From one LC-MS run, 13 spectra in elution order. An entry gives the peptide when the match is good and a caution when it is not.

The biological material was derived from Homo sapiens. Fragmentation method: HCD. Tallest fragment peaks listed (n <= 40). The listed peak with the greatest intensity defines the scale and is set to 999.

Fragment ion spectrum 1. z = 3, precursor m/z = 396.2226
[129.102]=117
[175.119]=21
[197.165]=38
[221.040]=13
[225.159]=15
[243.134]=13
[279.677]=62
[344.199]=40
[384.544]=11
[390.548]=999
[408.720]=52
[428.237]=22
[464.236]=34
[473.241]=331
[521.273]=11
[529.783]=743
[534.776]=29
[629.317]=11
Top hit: KLEEEINRR
Conf.: near certain, 99%
Peak annotations:
175.119	y1
279.677	y4(2+)
344.199	y5(2+)
408.720	y6(2+)
473.241	y7(2+)
529.783	y8(2+)
629.317	b5
428.237	y3-NH3
464.236	y7-H2O(2+)
521.273	y8-NH3(2+)
225.159	b2-NH3
390.548	p-NH3(3+)
243.134	internal-LE

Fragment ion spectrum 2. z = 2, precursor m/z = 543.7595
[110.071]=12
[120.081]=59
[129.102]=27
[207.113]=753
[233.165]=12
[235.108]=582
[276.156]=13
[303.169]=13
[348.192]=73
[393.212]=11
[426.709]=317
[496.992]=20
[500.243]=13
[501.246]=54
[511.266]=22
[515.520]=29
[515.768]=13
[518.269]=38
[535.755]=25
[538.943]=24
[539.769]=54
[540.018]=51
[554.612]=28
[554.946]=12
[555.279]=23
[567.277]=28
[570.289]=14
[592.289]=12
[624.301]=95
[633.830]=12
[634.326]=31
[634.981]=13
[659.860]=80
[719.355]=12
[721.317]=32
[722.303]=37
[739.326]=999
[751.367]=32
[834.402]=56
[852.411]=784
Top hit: SFIN[Deamidated]GYQEK
Conf.: near certain, 99%
Peak annotations:
276.156	y2
567.277	y4
624.301	y5
739.326	y6
852.411	y7
426.709	y7(2+)
500.243	y8(2+)
235.108	b2
348.192	b3
129.102	y1-H2O
721.317	y6-H2O
722.303	y6-NH3
834.402	y7-H2O
207.113	a2
120.081	imm F

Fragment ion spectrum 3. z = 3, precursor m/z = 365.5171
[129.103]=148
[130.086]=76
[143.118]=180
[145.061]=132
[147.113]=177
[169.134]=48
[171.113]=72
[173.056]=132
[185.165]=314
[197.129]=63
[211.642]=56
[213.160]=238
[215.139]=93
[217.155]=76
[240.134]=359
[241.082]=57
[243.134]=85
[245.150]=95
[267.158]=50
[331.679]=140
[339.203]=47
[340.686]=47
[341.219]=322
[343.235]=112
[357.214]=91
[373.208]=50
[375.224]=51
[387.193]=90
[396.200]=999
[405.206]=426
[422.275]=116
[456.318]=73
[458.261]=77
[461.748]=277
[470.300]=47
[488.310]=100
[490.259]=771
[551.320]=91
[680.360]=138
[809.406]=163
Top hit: N[Deamidated]GLEEEFKK
Conf.: near certain, 99%
Peak annotations:
147.113	y1
422.275	y3
211.642	y3(2+)
551.320	y4
680.360	y5
340.686	y5(2+)
809.406	y6
405.206	y6(2+)
461.748	y7(2+)
490.259	y8(2+)
173.056	b2
129.103	y1-H2O
130.086	y1-NH3
267.158	y4-H2O(2+)
331.679	y5-H2O(2+)
396.200	y6-H2O(2+)
145.061	a2
143.118	internal-GL-CO
171.113	internal-GL
215.139	internal-LE-CO
243.134	internal-LE

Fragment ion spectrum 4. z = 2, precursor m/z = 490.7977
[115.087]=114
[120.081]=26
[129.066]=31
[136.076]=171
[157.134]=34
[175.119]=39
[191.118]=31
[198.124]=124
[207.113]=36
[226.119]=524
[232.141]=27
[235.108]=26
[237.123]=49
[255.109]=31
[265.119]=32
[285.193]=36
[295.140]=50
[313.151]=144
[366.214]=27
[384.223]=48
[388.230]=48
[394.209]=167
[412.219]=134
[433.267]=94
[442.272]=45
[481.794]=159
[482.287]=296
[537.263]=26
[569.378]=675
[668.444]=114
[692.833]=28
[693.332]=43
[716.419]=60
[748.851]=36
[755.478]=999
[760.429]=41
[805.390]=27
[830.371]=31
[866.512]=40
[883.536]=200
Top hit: PQSVPLLAR
Conf.: near certain, 99%
Peak annotations:
175.119	y1
569.378	y5
285.193	y5(2+)
668.444	y6
755.478	y7
883.536	y8
442.272	y8(2+)
226.119	b2
313.151	b3
412.219	b4
866.512	y8-NH3
433.267	y8-H2O(2+)
295.140	b3-H2O
394.209	b4-H2O
198.124	a2
384.223	a4
481.794	p-H2O(2+)
482.287	p-NH3(2+)

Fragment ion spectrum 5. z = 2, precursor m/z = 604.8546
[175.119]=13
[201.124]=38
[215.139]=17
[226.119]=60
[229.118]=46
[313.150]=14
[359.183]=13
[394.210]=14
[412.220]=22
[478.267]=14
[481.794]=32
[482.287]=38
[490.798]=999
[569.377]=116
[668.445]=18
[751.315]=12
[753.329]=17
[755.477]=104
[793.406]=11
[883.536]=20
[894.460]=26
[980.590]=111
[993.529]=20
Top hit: VEPQSVPLLAR
Conf.: near certain, 99%
Peak annotations:
175.119	y1
569.377	y5
668.445	y6
755.477	y7
883.536	y8
980.590	y9
490.798	y9(2+)
229.118	b2
481.794	y9-H2O(2+)
482.287	y9-NH3(2+)
201.124	a2
226.119	internal-PQ
313.150	internal-PQS
412.220	internal-PQSV

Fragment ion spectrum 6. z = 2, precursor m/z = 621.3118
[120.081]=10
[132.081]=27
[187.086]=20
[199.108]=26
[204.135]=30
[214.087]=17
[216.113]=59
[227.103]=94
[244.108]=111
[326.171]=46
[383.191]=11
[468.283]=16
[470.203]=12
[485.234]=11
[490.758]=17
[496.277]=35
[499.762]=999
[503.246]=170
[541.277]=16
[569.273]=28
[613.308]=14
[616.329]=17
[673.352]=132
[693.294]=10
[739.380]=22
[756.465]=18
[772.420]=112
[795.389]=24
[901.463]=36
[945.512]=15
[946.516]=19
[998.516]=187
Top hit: GWPEVGIPSDGK
Conf.: near certain, 99%
Peak annotations:
204.135	y2
503.246	y5
616.329	y6
673.352	y7
772.420	y8
901.463	y9
998.516	y10
499.762	y10(2+)
244.108	b2
470.203	b4
569.273	b5
739.380	b7
485.234	y5-H2O
490.758	y10-H2O(2+)
216.113	a2
541.277	a5
199.108	internal-PE-CO
227.103	internal-PE
326.171	internal-PEV
383.191	internal-PEVG
496.277	internal-PEVGI

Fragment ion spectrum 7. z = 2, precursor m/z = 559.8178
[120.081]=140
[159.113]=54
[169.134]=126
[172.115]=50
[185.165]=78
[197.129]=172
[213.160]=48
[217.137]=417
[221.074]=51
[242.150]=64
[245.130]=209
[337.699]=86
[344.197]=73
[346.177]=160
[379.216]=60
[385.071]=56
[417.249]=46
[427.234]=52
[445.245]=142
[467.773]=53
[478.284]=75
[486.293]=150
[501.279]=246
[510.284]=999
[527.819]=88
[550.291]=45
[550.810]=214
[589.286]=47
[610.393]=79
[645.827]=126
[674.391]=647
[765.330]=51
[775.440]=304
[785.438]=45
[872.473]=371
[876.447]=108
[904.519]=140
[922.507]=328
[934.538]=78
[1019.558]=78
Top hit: VPFTPIGM[Oxidation]LK
Conf.: very likely, 90%
Peak annotations:
674.391	y6
337.699	y6(2+)
775.440	y7
922.507	y8
1019.558	y9
510.284	y9(2+)
197.129	b2
344.197	b3
445.245	b4
610.393	y6-CH4SO
379.216	y7-H2O(2+)
478.284	y9-CH4SO(2+)
501.279	y9-H2O(2+)
427.234	b4-H2O
169.134	a2
417.249	a4
527.819	p-CH4SO(2+)
550.810	p-H2O(2+)
245.130	internal-PF
346.177	internal-PFT
120.081	imm F

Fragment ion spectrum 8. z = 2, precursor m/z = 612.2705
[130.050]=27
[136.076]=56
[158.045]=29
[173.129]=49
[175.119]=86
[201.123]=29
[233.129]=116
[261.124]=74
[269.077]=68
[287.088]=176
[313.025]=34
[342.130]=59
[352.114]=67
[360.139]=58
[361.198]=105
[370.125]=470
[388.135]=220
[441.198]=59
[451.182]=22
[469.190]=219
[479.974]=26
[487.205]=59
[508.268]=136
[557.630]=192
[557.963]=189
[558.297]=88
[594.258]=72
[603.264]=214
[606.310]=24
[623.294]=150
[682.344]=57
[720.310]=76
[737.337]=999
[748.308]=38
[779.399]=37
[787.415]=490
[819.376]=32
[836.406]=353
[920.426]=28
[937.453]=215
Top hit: [Carbamyl]-Q[Deamidated]NTVNDFWR
Conf.: toss-up, 55%
Alternatives: [Carbamyl]-QN[Deamidated]TVNDFWR, long shot, 30%; none of these, long shot, 15%
Peak annotations (top candidate):
175.119	y1
361.198	y2
508.268	y3
623.294	y4
737.337	y5
836.406	y6
937.453	y7
720.310	y5-NH3
819.376	y6-NH3
920.426	y7-NH3
173.129	internal-TV-CO
201.123	internal-TV

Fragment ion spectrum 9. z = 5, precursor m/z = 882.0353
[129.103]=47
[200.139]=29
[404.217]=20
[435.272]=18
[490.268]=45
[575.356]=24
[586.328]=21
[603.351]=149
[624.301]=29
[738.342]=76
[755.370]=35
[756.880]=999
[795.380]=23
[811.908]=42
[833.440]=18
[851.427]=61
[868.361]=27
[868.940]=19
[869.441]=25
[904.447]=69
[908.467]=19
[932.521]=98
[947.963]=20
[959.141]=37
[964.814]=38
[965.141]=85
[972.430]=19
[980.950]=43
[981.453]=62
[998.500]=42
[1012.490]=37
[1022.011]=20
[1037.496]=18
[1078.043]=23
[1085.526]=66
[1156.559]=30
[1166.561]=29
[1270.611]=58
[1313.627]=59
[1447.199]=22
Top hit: RYVNILPYDHSRVHLTPVEGVPDSDYINASFINGYQEK
Conf.: very likely, 90%
Peak annotations:
404.217	y3
624.301	y5
738.342	y6
851.427	y7
998.500	y8
1085.526	y9
1156.559	y10
1270.611	y11
980.950	y17(2+)
964.814	y26(3+)
932.521	b15(2+)
129.103	y1-H2O
972.430	y17-NH3(2+)
490.268	internal-YVNI
965.141	y26(3+) iso1
981.453	y17(2+) iso1

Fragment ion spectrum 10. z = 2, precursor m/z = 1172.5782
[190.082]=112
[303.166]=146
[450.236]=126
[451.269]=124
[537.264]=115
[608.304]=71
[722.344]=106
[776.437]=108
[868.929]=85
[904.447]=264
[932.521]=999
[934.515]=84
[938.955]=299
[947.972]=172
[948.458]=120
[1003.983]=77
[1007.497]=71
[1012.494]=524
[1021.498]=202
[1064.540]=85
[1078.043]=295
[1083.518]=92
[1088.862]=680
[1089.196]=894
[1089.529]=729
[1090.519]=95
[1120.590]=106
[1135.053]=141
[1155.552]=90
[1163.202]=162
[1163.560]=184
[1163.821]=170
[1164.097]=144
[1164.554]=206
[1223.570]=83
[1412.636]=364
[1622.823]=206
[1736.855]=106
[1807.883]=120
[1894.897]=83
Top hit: VHLTPVEGVPDSDYINASFING
Conf.: very likely, 90%
Peak annotations:
190.082	y2
303.166	y3
450.236	y4
537.264	y5
608.304	y6
722.344	y7
1412.636	y13
451.269	b4
776.437	b7
932.521	b9
1622.823	b15
1736.855	b16
868.929	b16(2+)
1807.883	b17
904.447	b17(2+)
1894.897	b18
947.972	b18(2+)
1021.498	b19(2+)
1078.043	b20(2+)
1135.053	b21(2+)
938.955	b18-H2O(2+)
1012.494	b19-H2O(2+)
1163.560	p-H2O(2+)

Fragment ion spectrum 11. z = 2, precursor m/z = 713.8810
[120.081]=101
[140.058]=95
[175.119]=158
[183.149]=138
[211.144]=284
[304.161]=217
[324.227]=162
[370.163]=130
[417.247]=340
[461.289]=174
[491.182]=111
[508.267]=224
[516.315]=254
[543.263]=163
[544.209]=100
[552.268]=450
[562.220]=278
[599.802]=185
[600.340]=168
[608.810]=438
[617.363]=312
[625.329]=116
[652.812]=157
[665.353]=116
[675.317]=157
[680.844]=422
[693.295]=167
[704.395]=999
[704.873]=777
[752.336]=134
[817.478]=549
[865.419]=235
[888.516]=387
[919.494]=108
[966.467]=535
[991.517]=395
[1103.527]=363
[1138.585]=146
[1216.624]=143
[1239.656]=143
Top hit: PLLHTIEDFWR
Conf.: near certain, 99%
Peak annotations:
175.119	y1
508.267	y3
752.336	y5
865.419	y6
966.467	y7
1103.527	y8
552.268	y8(2+)
1216.624	y9
608.810	y9(2+)
665.353	y10(2+)
211.144	b2
324.227	b3
461.289	b4
919.494	b8
543.263	y8-H2O(2+)
599.802	y9-H2O(2+)
183.149	a2
704.873	p-H2O(2+)
120.081	imm F

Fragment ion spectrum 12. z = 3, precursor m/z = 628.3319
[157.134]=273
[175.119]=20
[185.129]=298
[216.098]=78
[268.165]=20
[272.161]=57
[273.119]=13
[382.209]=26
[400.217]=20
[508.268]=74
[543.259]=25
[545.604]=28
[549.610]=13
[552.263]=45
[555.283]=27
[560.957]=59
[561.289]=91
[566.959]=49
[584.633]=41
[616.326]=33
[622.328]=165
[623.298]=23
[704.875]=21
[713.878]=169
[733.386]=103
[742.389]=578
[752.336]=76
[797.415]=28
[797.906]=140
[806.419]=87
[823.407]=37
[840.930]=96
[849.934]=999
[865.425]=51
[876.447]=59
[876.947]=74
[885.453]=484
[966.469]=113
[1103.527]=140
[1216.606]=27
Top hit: IASQGPLLHTIEDFWR
Conf.: near certain, 99%
Peak annotations:
175.119	y1
508.268	y3
623.298	y4
752.336	y5
865.425	y6
966.469	y7
1103.527	y8
552.263	y8(2+)
1216.606	y9
713.878	y11(2+)
742.389	y12(2+)
806.419	y13(2+)
849.934	y14(2+)
566.959	y14(3+)
885.453	y15(2+)
185.129	b2
272.161	b3
400.217	b4
543.259	y8-H2O(2+)
704.875	y11-H2O(2+)
733.386	y12-H2O(2+)
797.415	y13-H2O(2+)
797.906	y13-NH3(2+)
840.930	y14-H2O(2+)
876.447	y15-H2O(2+)
876.947	y15-NH3(2+)
382.209	b4-H2O
157.134	a2
622.328	p-H2O(3+)
216.098	internal-SQ
268.165	internal-GPL
273.119	internal-SQG

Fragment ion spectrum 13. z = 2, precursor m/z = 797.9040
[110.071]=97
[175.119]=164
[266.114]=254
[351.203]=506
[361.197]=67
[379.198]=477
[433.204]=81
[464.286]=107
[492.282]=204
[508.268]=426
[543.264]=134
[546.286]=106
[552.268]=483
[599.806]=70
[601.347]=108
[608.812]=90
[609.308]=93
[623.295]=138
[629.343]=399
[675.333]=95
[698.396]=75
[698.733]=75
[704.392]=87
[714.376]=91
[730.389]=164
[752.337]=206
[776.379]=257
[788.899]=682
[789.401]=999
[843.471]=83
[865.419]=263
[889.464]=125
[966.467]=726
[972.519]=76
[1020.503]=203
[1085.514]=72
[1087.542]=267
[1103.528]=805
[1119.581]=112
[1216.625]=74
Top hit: [Gln->pyro-Glu]-QGPLLHTIEDFWR
Conf.: near certain, 99%
Peak annotations:
175.119	y1
361.197	y2
508.268	y3
623.295	y4
752.337	y5
865.419	y6
966.467	y7
1103.528	y8
552.268	y8(2+)
608.812	y9(2+)
266.114	b3
379.198	b4
492.282	b5
629.343	b6
730.389	b7
843.471	b8
972.519	b9
1087.542	b10
1085.514	y8-H2O
543.264	y8-H2O(2+)
599.806	y9-H2O(2+)
351.203	a4
464.286	a5
601.347	a6
788.899	p-H2O(2+)
110.071	imm H
609.308	y9(2+) iso1
789.401	p-H2O(2+) iso1